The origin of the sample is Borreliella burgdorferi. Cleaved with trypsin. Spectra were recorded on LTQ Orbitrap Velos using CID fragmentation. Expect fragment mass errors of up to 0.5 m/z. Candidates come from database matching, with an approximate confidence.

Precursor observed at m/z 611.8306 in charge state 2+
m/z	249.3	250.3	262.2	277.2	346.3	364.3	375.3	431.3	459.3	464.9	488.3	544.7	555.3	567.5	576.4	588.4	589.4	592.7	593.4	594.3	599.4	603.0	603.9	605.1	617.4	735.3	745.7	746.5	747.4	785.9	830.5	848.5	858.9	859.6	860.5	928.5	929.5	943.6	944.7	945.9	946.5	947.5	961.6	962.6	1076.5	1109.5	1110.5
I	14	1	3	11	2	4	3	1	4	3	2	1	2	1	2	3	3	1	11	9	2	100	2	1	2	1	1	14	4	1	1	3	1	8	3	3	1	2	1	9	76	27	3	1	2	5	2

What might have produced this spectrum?
1. IYSIEELIDK [near certain, 99%]

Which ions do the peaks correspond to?
603.0 = p-H2O++, 946.5 = y8+, 947.5 = y8+ isotope, 746.5 = y6+, 249.3 = a2+, 277.2 = b2+, 859.6 = y7+, 1109.5 = y9+, 747.4 = y6+ isotope, 364.3 = b3+, 459.3 = b4-H2O+, 464.9 = y8-H2O++, 375.3 = y3+, 928.5 = y8-H2O+, 961.6 = b8+, 588.4 = b5-H2O+, 848.5 = b7+, 860.5 = y7+ isotope, 262.2 = y2+, 488.3 = y4+, 555.3 = y9++, 1110.5 = y9+ isotope, 962.6 = b8+ isotope

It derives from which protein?
PTS system, cellobiose-specific IIA component (H7C637), residues 5 to 14.

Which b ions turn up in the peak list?
b2, b3, b7 and b8.

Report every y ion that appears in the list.
y2, y3, y4, y6, y7, y8 and y9.

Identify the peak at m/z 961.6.
The ion b8+ accounts for m/z 961.6: the first 8 residues (IYSIEELI), charge 1+.